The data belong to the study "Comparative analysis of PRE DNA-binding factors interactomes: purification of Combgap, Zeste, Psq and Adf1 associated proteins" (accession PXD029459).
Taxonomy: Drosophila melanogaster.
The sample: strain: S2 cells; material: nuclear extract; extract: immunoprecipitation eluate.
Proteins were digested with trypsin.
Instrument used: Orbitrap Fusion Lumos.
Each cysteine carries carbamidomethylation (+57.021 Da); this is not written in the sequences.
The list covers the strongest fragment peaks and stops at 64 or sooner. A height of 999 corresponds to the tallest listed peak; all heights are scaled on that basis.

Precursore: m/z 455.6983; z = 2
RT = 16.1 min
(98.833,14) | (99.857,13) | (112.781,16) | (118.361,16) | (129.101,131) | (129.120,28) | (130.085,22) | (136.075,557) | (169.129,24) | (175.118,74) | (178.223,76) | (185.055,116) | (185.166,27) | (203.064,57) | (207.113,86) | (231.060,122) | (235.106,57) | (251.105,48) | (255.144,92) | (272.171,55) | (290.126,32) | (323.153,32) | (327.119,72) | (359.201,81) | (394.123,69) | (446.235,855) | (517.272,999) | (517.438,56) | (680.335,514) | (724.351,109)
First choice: DDYASSPR
Reliability: firm, 99%
Mods: none
Monoisotopic mass: 909.3828 Da
Intensity explained: 81%
Bond coverage: 6 of 7
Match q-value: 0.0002
Measured neutral mass: 909.382 Da
Fragment ions:
136.075: Y immonium
175.118: y(1)
203.064: a(2)
207.113: int YA-CO
231.060: b(2)
235.106: int YA
255.144: y(2)-NH3
272.171: y(2)
359.201: y(3)
394.123: b(3)
446.235: y(4)
517.272: y(5)
680.335: y(6)